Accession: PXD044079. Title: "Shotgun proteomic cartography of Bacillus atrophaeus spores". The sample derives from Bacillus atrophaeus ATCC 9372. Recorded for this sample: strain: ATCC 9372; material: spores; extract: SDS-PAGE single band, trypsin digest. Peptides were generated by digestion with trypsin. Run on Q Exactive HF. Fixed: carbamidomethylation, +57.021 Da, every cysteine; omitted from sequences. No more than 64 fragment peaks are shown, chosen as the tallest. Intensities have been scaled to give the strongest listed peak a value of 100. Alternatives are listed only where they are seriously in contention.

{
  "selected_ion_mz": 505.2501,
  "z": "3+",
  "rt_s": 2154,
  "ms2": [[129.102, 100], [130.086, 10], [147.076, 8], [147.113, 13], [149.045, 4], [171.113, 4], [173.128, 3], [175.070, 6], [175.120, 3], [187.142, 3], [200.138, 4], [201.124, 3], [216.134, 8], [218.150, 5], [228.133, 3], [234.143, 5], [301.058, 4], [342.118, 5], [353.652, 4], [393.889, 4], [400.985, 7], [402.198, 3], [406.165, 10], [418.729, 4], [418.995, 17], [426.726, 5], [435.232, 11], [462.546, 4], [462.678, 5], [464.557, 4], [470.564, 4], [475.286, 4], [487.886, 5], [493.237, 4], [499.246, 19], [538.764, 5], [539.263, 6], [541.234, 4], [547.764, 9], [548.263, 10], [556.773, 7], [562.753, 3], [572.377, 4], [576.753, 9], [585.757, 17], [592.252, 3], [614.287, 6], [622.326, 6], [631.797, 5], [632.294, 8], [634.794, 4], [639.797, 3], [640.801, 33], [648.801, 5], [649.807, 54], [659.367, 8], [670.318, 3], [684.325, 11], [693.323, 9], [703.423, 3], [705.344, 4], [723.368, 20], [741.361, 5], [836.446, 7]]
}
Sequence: SKADQDKMGIALAK, carrying a calcium ion in place of two protons (+37.947 Da) at an undetermined site
Assignment confidence: 90%
From protein: Elongation factor G (fusA, A0ABN3ZF15)
Location: 415-428
Taxon: Bacillus atrophaeus
Labelled peaks: 129.102 (y1-H2O); 130.086 (y1-NH3); 147.113 (y1); 171.113 (int(GI)); 200.138 (y2-H2O); 201.124 (y2-NH3); 216.134 (b2); 218.150 (y2); 342.118 (b6++); 402.198 (b4); 406.165 (b7++); 462.678 (b8-H2O++); 499.246 (parent-H2O+++); 547.764 (y10-H2O++); 548.263 (y10-NH3++); 556.773 (y10++); 572.377 (y6); 592.252 (b11++); 614.287 (y11++); 639.797 (b12-H2O++); 640.801 (y12-H2O++); 648.801 (b12++); 649.807 (y12++); 684.325 (b13++); 703.423 (y7); 705.344 (y13-NH3++)